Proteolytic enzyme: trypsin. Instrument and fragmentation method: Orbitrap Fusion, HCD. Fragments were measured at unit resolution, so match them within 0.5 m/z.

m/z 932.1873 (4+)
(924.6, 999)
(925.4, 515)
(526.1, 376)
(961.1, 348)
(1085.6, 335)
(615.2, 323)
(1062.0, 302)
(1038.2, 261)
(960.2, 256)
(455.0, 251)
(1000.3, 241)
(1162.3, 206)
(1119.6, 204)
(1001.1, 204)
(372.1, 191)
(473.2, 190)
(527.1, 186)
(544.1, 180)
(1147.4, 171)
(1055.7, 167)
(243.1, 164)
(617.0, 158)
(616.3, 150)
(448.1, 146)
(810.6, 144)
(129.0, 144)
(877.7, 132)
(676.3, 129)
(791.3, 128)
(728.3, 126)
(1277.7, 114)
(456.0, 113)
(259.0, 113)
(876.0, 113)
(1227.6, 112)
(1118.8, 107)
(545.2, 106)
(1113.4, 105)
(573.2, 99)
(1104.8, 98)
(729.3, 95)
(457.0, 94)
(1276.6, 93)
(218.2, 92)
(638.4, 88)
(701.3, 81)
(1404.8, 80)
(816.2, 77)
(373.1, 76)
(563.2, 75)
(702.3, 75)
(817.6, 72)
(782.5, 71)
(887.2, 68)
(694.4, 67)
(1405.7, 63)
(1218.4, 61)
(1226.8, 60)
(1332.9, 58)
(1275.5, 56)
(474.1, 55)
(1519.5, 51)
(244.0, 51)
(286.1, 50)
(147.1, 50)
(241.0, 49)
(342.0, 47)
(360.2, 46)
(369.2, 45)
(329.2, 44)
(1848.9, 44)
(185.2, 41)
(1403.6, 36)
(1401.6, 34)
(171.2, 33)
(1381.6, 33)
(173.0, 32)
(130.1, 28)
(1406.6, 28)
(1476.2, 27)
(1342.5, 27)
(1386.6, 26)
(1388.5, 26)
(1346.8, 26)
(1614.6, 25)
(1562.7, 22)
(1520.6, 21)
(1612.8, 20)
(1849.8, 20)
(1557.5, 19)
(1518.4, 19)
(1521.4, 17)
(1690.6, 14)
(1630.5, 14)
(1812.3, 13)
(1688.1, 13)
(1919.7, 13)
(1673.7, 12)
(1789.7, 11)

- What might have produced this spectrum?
  (ac)-AEETAALSTEKTEDTSTAPSTSAEKADGIDIDTEAK, confident

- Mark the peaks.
  924.6 is y18++ | 526.1 is b5-H2O | 961.1 is y9 | 1085.6 is y32+++ | 615.2 is b6 | 1038.2 is y30+++ | 960.2 is y19++ | 455.0 is b4-H2O | 1000.3 is y29+++ | 1162.3 is y23++ | 372.1 is b3 | 473.2 is b4 | 544.1 is b5 | 1147.4 is y11 | 243.1 is b2 | 616.3 is b6 iso1 | 448.1 is y4 | 810.6 is b15++ | 129.0 is y1-H2O | 676.3 is y6 | 791.3 is y7 | 728.3 is b7 | 876.0 is y17++ | 1118.8 is y33+++ | 1104.8 is y22++ | 218.2 is y2 | 1404.8 is y13 | 563.2 is y5 | 1226.8 is y24++ | 1275.5 is y12 | 474.1 is b4 iso1 | 147.1 is y1 | 329.2 is y3-H2O | 1403.6 is b13 | 1562.7 is y15

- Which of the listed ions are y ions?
  y1, y2, y4, y5, y6, y7, y9, y11, y12, y13, y15, y17, y18, y19, y22, y23, y24, y29, y30, y32 and y33.

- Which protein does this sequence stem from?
  Histone-binding protein N1/N2 (P06180), residues 2 to 37 (other genes whose proteins hold it: 3).

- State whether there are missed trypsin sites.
  After K11 and K25; 2 in total.